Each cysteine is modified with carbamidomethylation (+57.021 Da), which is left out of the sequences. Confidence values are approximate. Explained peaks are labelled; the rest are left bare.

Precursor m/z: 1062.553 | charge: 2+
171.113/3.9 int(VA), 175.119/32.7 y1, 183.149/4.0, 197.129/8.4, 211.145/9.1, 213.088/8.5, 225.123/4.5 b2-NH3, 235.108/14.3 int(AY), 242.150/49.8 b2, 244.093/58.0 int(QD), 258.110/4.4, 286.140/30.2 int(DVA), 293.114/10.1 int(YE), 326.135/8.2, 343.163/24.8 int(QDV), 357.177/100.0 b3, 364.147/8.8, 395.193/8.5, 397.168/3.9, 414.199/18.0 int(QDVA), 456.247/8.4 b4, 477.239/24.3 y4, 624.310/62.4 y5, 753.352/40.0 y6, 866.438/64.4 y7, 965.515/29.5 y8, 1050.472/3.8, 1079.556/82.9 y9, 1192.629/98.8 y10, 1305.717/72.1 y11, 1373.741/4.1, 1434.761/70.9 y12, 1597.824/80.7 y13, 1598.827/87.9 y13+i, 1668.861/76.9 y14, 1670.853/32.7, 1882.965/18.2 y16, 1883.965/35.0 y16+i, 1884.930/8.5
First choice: IQDVAYEILNVLEFNSTR (confidence 99%)
Mods: none; Formula: C95H150N24O31; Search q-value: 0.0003; Protein match: Phospholipid-transporting ATPase 3 (ALA3, Q9XIE6); Species: Arabidopsis thaliana; Neutral mass: 2123.091 Da; Residues whose order the peaks leave open: I1-Q2, N15-T17

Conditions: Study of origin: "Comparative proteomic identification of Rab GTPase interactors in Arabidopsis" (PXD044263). The sample material stems from Arabidopsis thaliana. Conditions of this sample: strain: Col-0; material: roots; treatment: naphthyl acetic acid; dose: 5 µM; time: 3 days after treatment (17 days growth); medium: 0.3x Murashige and Skoog, 1% sucrose, liquid; extract: anti-GFP co-immunoprecipitation of crosslinked microsomes. The protease here was trypsin. Tandem mass spectra were obtained on Q Exactive.